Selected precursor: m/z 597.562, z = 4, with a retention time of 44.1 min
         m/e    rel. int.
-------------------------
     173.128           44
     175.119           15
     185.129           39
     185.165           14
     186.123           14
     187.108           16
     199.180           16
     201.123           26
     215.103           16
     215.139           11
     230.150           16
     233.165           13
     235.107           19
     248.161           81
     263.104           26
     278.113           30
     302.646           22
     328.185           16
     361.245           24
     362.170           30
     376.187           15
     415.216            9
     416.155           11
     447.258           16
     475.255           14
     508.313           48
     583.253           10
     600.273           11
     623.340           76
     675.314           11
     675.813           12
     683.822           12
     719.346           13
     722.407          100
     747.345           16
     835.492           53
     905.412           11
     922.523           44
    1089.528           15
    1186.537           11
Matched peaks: y2 at 248.161; y3 at 361.245; y4 at 508.313; y5 at 623.340; y6 at 722.407; y7 at 835.492; y8 at 922.523; b2 at 185.129; b5 at 600.273; b6 at 747.345; b9 at 1089.528; b11++ at 683.822; y2-H2O at 230.150; b11-NH3++ at 675.314; a6 at 719.346; SL-CO internal at 173.128; VS internal at 187.108; SL internal at 201.123; DV internal at 215.103; IT internal at 215.139; DF-CO internal at 235.107; DF internal at 263.104; YN internal at 278.113; LVD internal at 328.185; VDF internal at 362.170; DFI internal at 376.187; SLVD internal at 415.216; YDH internal at 416.155; LVDF internal at 475.255; b11-NH3++ isotope at 675.813
Peptide call: AIYDHFKDVYNVSLVDFITK [99%]
PTMs: none
Intensity explained: 86%
Cleavages seen: 12 of 19
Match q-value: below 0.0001
Measured neutral mass: 2386.219 Da

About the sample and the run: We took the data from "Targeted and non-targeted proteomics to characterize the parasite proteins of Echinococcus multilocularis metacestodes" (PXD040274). The sample material stems from Echinococcus multilocularis. Recorded for this sample: material: metacestode vesicle tissue; method: nanoLC C18, Q Exactive, data-dependent label-free. The sample was digested using trypsin. Precursors were fragmented using HCD.